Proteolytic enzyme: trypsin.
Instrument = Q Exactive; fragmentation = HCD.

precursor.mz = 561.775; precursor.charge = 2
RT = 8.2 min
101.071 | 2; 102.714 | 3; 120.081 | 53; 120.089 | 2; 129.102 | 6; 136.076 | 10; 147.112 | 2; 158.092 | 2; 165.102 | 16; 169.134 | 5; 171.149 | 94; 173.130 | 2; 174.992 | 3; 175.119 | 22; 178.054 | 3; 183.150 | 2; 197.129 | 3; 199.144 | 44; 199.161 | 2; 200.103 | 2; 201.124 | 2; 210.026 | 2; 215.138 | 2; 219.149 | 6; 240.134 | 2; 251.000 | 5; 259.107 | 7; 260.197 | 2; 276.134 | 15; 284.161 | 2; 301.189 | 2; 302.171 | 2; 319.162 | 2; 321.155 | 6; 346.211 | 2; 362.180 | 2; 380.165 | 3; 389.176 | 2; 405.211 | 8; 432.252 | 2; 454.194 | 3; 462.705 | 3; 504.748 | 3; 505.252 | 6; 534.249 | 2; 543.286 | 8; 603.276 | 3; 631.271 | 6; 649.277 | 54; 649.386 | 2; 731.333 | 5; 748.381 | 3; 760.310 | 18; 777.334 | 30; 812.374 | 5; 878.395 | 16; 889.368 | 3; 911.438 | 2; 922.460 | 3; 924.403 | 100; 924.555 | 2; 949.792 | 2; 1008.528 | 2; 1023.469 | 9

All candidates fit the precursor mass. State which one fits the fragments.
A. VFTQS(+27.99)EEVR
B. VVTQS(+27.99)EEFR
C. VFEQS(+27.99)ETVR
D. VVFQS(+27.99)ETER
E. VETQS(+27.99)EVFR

D
b and y ion matches: 2 for A, 6 for B, 2 for C, 11 for D and 2 for E.

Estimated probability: 0.90
Peak labels: y(7) 924.403 | a(2) 171.149 | y(5) 649.277 | immonium F 120.081 | b(2) 199.144 | y(6) 777.334 | y(1) 175.119 | y(6)-NH3 760.310 | int. FQ 276.134 | y(8) 1023.469 | y(3) 405.211 | y(5)-H2O 631.271 | y(6)-H2O^2 380.165 | y(7)^2 462.705 | y(7)-NH3^2 454.194 | y(6)^2 389.176 | y(4) 534.249 | immonium Q 101.071 | y(1)-NH3 158.092 | b(3) 346.211